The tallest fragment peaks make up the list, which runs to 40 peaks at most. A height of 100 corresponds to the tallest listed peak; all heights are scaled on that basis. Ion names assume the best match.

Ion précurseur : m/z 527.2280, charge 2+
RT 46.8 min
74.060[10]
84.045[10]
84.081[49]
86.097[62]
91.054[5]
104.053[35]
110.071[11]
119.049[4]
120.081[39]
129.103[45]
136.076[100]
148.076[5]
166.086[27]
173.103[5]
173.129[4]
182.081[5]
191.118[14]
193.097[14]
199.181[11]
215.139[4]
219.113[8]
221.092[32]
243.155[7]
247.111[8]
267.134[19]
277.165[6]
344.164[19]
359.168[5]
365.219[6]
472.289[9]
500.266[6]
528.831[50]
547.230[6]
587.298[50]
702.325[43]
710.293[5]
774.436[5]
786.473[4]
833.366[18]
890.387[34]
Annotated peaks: y2 = 247.11 | y3 = 344.16 | y4 = 500.27 | y5 = 587.30 | y6 = 702.33 | y7 = 833.37 | y8 = 890.39 | b2 = 221.09 | b6 = 710.29 | a2 = 193.10 | internal DSR = 359.17 | imm. M = 104.05 | imm. Y = 136.08
Leading candidate: YGMDSRPPM (prob. 0.99)
Modifications: none | Chemical formula: C44H68N12O14S2 | Theoretical neutral mass: 1052.4419 Da | Mass error: -0.5 ppm | Explained intensity: 46% | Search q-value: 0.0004 | From protein: Dual specificity mitogen-activated protein kinase kinase 1 (MAP2K1, Q02750) | Residues: 300-308 | Taxon: Homo sapiens | Neutral mass: 1052.441 Da | Order not shown by the fragments: P8-M9

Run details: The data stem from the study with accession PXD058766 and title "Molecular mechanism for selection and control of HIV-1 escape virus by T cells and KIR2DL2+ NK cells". Species listed for the study: Homo sapiens and Human immunodeficiency virus 1. The study examines how HLA-C*12:02-restricted CD8+ T cells select an HIV-1 Pol escape mutant (PolV472A) and how KIR2DL2+ NK cells recognise cells infected with it. HLA class I immunopeptidomes were profiled from CD4.221-C*12:02 cells infected with wild-type NL4-3 or the PolV472A mutant virus, each sample split into odd and even HPLC fraction pools. The sample: strain: CD4.221-C*12:02; material: B lymphoblastoid cells; treatment: HIV-1 NL4-3 PolV472A infection; genotype: virus Pol V472A mutant; time: 3 days post infection; extract: HLA class I peptides (W6/32 immunoprecipitation); fraction: even fraction pool. No digest: the peptides were measured without adding a protease. Spectra from Q Exactive HF.